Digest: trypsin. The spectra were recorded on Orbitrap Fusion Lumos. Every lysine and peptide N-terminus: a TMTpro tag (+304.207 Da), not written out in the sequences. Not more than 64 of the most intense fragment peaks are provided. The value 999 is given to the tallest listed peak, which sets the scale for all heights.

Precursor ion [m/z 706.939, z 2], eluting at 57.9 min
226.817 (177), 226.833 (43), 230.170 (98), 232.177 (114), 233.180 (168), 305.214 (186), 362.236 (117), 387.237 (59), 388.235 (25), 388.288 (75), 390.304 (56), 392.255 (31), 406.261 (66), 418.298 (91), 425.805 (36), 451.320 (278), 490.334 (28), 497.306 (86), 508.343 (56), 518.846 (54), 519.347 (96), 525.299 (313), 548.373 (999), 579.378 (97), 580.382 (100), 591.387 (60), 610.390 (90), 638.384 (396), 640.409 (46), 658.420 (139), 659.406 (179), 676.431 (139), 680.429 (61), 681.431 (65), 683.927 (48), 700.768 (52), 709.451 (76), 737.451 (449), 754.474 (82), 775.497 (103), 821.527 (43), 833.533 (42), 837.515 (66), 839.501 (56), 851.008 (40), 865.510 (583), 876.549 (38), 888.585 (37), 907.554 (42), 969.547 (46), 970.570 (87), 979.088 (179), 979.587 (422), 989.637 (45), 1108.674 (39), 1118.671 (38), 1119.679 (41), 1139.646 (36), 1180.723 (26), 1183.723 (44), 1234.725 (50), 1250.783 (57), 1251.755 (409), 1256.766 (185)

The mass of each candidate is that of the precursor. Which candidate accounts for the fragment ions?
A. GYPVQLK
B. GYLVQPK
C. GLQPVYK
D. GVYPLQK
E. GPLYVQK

GYLVQPK, choice B.

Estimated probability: 99%
Assigned peaks:
548.373	y2
865.510	b5
737.451	b4
638.384	b3
525.299	b2
451.320	y1
305.214	intact tag
659.406	y3-NH3
658.420	y3-H2O
676.431	y3
362.236	b1
775.497	y4
610.390	a3
497.306	a2
837.515	a5
888.585	y5